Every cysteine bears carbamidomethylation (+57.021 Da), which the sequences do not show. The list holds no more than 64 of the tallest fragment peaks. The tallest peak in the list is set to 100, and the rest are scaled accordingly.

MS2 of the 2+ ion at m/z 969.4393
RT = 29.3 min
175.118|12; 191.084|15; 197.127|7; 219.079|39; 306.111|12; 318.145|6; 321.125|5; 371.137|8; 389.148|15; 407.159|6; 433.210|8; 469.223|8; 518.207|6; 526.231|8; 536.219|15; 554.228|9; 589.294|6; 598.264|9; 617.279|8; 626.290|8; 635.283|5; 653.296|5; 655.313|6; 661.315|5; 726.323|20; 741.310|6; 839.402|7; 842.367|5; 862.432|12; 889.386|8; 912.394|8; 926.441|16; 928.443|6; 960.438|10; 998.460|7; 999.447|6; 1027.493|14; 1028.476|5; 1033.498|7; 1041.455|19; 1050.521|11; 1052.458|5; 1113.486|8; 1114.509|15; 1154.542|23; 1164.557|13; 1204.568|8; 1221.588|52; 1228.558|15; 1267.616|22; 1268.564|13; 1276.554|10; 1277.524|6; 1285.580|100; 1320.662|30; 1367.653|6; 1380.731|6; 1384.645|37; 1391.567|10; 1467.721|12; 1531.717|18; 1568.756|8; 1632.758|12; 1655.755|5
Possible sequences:
1) M[+15.9949]ASTFVGNSTSIQEM[+15.9949]FR (0.99)
Modifications: oxidation on M1 and oxidation on M15 | Molecular formula: C81H128N22O29S2 | Precursor error: -1.0 ppm | Intensity explained: 63% | Bond coverage: 14 of 16 | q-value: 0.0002
Marked peaks: y1 175.118, a2 191.084, b2 219.079, b3 306.111, b4-H2O 389.148, b4 407.159, y3 469.223, a5 526.231, b5-H2O 536.219, b5 554.228, b6-CH4SO 589.294, y4 598.264, b6-H2O 635.283, b6 653.296, y5 726.323, y6 839.402, y7 926.441, prec-H2O 2+ 960.438, y8 1027.493, y9-CH4SO 1050.521, y9 1114.509, y10-CH4SO 1164.557, y11-CH4SO 1221.588, y10 1228.558, y11-NH3 1268.564, y11 1285.580, y12 1384.645, y13-CH4SO 1467.721, y13 1531.717, y14 1632.758

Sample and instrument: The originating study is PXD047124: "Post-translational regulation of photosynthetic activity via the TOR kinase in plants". Source species: Nicotiana benthamiana. Sample details: material: leaf; treatment: biotin labelling; time: 2 h; extract: streptavidin enrichment of biotinylated proteins. The enzyme used for digestion was trypsin. The mass spectrometer used was Q Exactive, with HCD as the fragmentation method.